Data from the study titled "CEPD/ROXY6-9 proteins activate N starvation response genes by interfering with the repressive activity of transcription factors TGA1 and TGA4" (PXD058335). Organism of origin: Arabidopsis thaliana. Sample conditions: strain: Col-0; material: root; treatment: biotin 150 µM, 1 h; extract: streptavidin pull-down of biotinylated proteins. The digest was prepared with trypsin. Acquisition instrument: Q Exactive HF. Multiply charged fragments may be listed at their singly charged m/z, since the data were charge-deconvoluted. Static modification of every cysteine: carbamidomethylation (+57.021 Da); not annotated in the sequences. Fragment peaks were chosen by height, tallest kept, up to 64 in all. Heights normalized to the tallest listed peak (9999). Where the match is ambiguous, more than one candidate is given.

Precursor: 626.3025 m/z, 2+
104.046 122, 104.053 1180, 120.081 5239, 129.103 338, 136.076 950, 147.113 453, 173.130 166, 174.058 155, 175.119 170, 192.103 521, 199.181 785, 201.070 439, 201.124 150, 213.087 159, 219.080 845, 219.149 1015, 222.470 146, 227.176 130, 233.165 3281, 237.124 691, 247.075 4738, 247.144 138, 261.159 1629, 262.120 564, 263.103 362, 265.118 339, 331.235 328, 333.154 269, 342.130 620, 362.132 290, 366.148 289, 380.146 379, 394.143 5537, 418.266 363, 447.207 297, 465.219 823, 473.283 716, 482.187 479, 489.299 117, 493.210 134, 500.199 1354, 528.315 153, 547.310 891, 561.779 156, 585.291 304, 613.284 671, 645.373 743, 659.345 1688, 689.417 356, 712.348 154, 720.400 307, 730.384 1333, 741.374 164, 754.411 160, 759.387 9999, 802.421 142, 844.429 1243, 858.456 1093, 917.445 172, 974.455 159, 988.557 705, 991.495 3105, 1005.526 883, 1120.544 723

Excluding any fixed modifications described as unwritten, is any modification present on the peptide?
None.

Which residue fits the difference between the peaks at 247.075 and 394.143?
The gap equals 147.068 and corresponds to phenylalanine (F), which has a residue mass of 147.068.

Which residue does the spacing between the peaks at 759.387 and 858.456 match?
The interval measures 99.069 and matches valine (V), residue mass 99.068.

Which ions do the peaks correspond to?
147.113 y1 +K | 331.235 y3 +AI | 418.266 y4 +S | 547.310 y5 +E | 759.387 y7 +PD | 858.456 y8 +V | 1005.526 y9 +F | 1120.544 y10 +D | 247.075 b2 +MD | 394.143 b3 +F | 493.210 b4 +V | 129.103 y1-H2O | 741.374 y7-H2O | 219.080 a2 | 366.148 a3 | 465.219 a4 | 213.087 int(PD) | 219.149 int(FV-CO) | 247.144 int(FV) | 263.103 int(DF) | 342.130 int(PDE) | 500.199 int(PDESA) | 613.284 int(PDESAI) | 104.053 immonium M | 120.081 immonium F

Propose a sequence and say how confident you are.
MDFVPDESAIK 0.99

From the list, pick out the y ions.
y1, y3, y4, y5, y7, y8, y9 and y10.

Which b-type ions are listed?
b2, b3 and b4.

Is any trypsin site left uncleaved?
None.

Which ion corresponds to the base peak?
m/z: 759.387 | Ion: y7 | Description: the last 7 residues (PDESAIK), charge 1+